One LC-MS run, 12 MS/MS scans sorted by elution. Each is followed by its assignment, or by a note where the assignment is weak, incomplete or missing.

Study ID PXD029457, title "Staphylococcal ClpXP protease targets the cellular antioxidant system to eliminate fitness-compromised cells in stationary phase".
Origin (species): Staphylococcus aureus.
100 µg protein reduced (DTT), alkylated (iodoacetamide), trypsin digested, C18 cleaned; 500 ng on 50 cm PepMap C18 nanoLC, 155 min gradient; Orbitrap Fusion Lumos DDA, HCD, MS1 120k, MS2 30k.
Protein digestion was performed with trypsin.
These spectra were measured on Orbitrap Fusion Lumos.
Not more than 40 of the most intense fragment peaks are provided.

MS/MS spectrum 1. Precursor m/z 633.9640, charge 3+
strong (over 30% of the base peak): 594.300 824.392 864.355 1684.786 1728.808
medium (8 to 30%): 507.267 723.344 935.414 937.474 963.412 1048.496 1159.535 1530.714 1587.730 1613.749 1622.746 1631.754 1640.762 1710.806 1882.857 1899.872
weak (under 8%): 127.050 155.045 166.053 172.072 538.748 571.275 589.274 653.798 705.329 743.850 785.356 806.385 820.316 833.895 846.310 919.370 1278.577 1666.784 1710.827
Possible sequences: {"GNPTVEVEVLTESGAFGR + a calcium ion in place of two protons (+37.947 Da) (site open)": "90%"}
Precursor neutral mass: 1898.870 Da
Labelled peaks: 507.267 (y5), 594.300 (y6), 723.344 (y7), 824.392 (y8), 937.474 (y9), 1530.714 (y14), 1631.754 (y15), 1728.808 (y16), 172.072 (b2), 963.412 (b9), 705.329 (y7-H2O), 806.385 (y8-H2O), 1613.749 (y15-H2O), 1710.806 (y16-H2O), 155.045 (b2-NH3), 1159.535 (b11-H2O), 935.414 (a9), 1899.872 (p)

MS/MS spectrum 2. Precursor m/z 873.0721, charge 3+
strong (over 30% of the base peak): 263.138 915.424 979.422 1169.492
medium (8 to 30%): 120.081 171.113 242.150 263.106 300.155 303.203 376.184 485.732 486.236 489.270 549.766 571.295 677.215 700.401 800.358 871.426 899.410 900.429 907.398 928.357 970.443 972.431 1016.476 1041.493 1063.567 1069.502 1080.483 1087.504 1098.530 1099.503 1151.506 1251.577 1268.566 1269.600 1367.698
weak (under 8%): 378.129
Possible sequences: {"IQQGW[+31.9898]FDFDVVVATPDM[+15.9949]MGEVGK": "20%", "IQQGW[+31.9898]FDFDVVVATPDMM[+15.9949]GEVGK": "20%", "another sequence or form": "60%"}
The peaks do not settle the modification site.
Precursor neutral mass: 2616.194 Da
Labelled peaks, assuming the first: 303.203 (y3), 489.270 (y5), 979.422 (y9), 1080.483 (y10), 1151.506 (y11), 242.150 (b2), 907.398 (b7), 1169.492 (b9), 1268.566 (b10), 915.424 (y9-CH4SO), 1016.476 (y10-CH4SO), 1087.504 (y11-CH4SO), 378.129 (internal DFD), 120.081 (imm(F))

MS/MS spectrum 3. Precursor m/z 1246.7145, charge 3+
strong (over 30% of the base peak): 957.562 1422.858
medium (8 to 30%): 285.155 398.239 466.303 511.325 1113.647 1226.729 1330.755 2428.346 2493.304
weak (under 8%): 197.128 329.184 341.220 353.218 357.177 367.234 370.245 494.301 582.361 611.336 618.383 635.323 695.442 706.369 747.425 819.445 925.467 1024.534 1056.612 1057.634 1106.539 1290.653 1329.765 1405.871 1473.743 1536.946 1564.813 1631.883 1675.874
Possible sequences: {"GINIIIAGAGGAAHLPGM[+15.9949]VASLTTLPVIGVPIETK[+42.0106]SLK": "35%", "another sequence or form": "65%"}
Precursor neutral mass: 3737.122 Da
Labelled peaks: 618.383 (y5), 747.425 (y6), 957.562 (y8), 1113.647 (y10), 1226.729 (y11), 1422.858 (y13), 285.155 (b3), 398.239 (b4), 511.325 (b5), 695.442 (b7), 1329.765 (b15), 494.301 (b5-NH3), 370.245 (a4), 197.128 (internal PV), 341.220 (internal INI), 367.234 (internal PVIG), 466.303 (internal PVIGV), 611.336 (internal PIETK[+42.0106])

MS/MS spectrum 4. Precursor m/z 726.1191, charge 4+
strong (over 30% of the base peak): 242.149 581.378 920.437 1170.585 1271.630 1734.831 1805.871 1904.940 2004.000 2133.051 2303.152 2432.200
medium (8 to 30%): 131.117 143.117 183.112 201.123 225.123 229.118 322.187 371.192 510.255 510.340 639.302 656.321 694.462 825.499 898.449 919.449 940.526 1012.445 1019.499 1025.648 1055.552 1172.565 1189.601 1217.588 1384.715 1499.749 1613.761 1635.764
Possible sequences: no peptide assigned
Precursor neutral mass: 2900.447 Da

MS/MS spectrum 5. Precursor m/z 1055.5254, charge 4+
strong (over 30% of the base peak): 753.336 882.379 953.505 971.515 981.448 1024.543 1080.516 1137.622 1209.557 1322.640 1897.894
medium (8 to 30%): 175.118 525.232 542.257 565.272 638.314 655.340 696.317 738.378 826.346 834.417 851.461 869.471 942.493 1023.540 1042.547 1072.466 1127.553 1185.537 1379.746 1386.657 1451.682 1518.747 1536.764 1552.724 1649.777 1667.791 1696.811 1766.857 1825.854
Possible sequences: no confident match
Precursor neutral mass: 4218.072 Da

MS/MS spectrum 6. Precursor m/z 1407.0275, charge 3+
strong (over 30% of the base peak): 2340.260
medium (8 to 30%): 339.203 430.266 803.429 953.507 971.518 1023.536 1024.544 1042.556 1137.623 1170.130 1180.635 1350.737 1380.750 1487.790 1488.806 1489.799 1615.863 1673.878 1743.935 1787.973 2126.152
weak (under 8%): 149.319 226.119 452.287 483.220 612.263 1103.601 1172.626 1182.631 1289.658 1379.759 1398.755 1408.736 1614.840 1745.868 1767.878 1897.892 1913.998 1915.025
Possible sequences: unassigned
Precursor neutral mass: 4218.061 Da

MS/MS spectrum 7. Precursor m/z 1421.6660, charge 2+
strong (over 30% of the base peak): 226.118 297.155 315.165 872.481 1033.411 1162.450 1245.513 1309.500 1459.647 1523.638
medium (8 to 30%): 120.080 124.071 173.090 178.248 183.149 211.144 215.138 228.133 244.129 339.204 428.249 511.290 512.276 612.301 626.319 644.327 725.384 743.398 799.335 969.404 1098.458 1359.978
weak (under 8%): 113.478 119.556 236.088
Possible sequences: {"AATALTDVTTQFVTIFESM[+15.9949]DNEYMK": "80%", "AATALTDVTTQFVTIFESMDNEYM[+15.9949]K": "10%"}
The peaks do not settle the modification site.
Precursor neutral mass: 2841.317 Da
Labelled peaks, assuming the first: 799.335 (y6), 1033.411 (y8), 1162.450 (y9), 1309.500 (y10), 1523.638 (y12), 244.129 (b3), 315.165 (b4), 428.249 (b5), 644.327 (b7), 743.398 (b8), 969.404 (y8-CH4SO), 1245.513 (y10-CH4SO), 1459.647 (y12-CH4SO), 226.118 (b3-H2O), 297.155 (b4-H2O), 511.290 (b6-H2O), 626.319 (b7-H2O), 725.384 (b8-H2O), 173.090 (internal AT), 215.138 (internal LT), 120.080 (imm(F))

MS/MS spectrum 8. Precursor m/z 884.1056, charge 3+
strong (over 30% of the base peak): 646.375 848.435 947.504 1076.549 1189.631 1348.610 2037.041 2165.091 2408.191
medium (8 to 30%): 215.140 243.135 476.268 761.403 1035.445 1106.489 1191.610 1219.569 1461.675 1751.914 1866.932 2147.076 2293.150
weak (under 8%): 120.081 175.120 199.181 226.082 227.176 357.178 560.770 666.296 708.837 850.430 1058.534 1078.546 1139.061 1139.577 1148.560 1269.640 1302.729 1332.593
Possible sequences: {"IENQEGIDNIAEILEVSDGLMVAR and a sodium ion in place of a proton (+21.982 Da), position not fixed by the fragments": "90%"}
Precursor neutral mass: 2649.295 Da
Labelled peaks: 175.120 (y1), 476.268 (y4), 646.375 (y6), 761.403 (y7), 848.435 (y8), 947.504 (y9), 1076.549 (y10), 1189.631 (y11), 1302.729 (y12), 1866.932 (y17), 2037.041 (y19), 2408.191 (y22), 243.135 (b2), 357.178 (b3), 1035.445 (b9), 1219.569 (b11), 1348.610 (b12), 1058.534 (y10-H2O), 1139.061 (y21-NH3++), 215.140 (a2), 199.181 (internal IL-CO), 227.176 (internal IL)

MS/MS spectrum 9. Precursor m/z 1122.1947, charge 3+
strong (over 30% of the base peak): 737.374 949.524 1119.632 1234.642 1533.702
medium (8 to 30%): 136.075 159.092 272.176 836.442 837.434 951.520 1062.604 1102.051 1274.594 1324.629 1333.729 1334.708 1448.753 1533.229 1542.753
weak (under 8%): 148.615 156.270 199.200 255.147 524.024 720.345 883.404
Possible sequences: {"WIDSSEVTDENAAEYLADVDGILVPGGFGFR, carrying a sodium ion in place of a proton (+21.982 Da) at an undetermined site": "40%", "another sequence or form": "60%"}
Precursor neutral mass: 3363.562 Da
Labelled peaks: 737.374 (y7), 836.442 (y8), 949.524 (y9), 1062.604 (y10), 1119.632 (y11), 1333.729 (y13), 1448.753 (y14), 1102.051 (y21++), 1274.594 (y24++), 720.345 (y7-NH3), 272.176 (a2), 136.075 (imm(Y)), 159.092 (imm(W))

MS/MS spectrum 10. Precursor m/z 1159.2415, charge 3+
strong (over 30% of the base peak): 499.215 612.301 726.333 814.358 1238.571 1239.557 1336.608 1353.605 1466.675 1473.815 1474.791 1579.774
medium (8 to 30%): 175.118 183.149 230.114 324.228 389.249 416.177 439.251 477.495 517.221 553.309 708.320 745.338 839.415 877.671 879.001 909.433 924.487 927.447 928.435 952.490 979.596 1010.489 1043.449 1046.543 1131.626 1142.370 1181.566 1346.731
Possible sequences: {"[+57.0215]-ATDATIDSLLPLLDDGDILIDGGNTNYQDTIR": "35%", "another sequence or form": "65%"}
Precursor neutral mass: 3474.703 Da
Labelled peaks: 175.118 (y1), 389.249 (y3), 909.433 (y7), 1010.489 (y8), 1181.566 (y10), 1238.571 (y11), 1353.605 (y12), 1466.675 (y13), 1579.774 (y14), 230.114 (b2), 416.177 (b4), 517.221 (b5), 745.338 (b7), 499.215 (b5-H2O), 612.301 (b6-H2O), 814.358 (b8-H2O), 927.447 (b9-H2O), 324.228 (internal LLP), 439.251 (internal PLLD)

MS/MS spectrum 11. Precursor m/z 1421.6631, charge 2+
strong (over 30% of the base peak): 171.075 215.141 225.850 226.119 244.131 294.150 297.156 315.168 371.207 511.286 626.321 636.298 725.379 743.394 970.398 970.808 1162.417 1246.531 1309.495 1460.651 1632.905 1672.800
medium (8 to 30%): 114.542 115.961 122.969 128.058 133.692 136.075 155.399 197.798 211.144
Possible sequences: {"AATALTDVTTQFVTIFESMDNEYM[+15.9949]K": "60%", "AATALTDVTTQFVTIFESM[+15.9949]DNEYMK": "30%"}
The peaks do not settle the modification site.
Precursor neutral mass: 2841.312 Da
Labelled peaks, assuming the first: 294.150 (y2), 1162.417 (y9), 1309.495 (y10), 244.131 (b3), 315.168 (b4), 743.394 (b8), 636.298 (y5-CH4SO), 226.119 (b3-H2O), 297.156 (b4-H2O), 511.286 (b6-H2O), 626.321 (b7-H2O), 725.379 (b8-H2O), 215.141 (internal LT), 136.075 (imm(Y))

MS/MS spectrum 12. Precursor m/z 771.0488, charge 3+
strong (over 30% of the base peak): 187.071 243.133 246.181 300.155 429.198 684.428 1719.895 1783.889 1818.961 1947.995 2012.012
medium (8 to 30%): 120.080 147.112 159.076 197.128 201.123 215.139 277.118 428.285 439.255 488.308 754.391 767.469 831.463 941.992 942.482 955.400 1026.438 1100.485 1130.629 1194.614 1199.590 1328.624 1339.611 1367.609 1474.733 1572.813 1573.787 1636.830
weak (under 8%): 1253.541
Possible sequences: {"DALEVFEEAINNIMPVLEVK + a potassium ion in place of a proton (+37.956 Da) (site open)": "90%"}
Precursor neutral mass: 2310.125 Da
Labelled peaks: 147.112 (y1), 246.181 (y2), 488.308 (y4), 684.428 (y6), 754.391 (y13++), 1783.889 (y15), 2012.012 (y17), 187.071 (b2), 300.155 (b3), 429.198 (b4), 159.076 (a2), 197.128 (internal PV), 215.139 (internal LE-CO), 243.133 (internal LE), 277.118 (internal FE), 439.255 (internal PVLE), 120.080 (imm(F))